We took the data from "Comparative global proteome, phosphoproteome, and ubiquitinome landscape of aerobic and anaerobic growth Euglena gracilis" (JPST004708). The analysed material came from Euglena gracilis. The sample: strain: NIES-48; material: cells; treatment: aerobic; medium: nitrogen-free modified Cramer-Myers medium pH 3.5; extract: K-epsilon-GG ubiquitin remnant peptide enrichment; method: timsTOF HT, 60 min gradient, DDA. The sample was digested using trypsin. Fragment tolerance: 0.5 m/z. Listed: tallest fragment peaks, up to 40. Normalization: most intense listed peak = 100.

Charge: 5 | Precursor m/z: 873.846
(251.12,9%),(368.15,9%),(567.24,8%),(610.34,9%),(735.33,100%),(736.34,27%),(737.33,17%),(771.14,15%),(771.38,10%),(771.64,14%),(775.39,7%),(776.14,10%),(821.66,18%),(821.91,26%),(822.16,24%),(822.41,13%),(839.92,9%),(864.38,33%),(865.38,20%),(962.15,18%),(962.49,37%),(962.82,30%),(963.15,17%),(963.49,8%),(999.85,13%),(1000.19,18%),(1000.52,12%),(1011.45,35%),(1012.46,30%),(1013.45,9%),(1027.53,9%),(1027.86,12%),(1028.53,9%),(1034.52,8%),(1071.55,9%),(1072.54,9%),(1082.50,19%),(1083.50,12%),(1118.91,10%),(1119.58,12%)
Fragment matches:
567.24,y(5)
735.33,y(7) +PA
368.15,y(7)^2
864.38,y(8) +E
1011.45,y(9) +F
1082.50,y(10) +A
1119.58,y(21)^2
251.12,b(2) +IH
610.34,b(5) +FVL
962.49,b(26)^3
1000.19,b(27)^3 +I
1000.52,b(9)-18
736.34,y(7) M+1
865.38,y(8) M+1
1083.50,y(10) M+1
Call: IHFVLSSYAPIISAEKAYHEQLSVAEITNAAFEPASMMAK (probable, 90%)
Mods: none | Calculated monoisotopic mass: 4364.1861 Da | Matched intensity: 50% | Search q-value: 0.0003 | Observed mass: 4364.194 Da | Order not shown by the fragments: I1-H2, F3-L5, S6-H19, E20-E26, T28-A30, P34-A35, S36-K40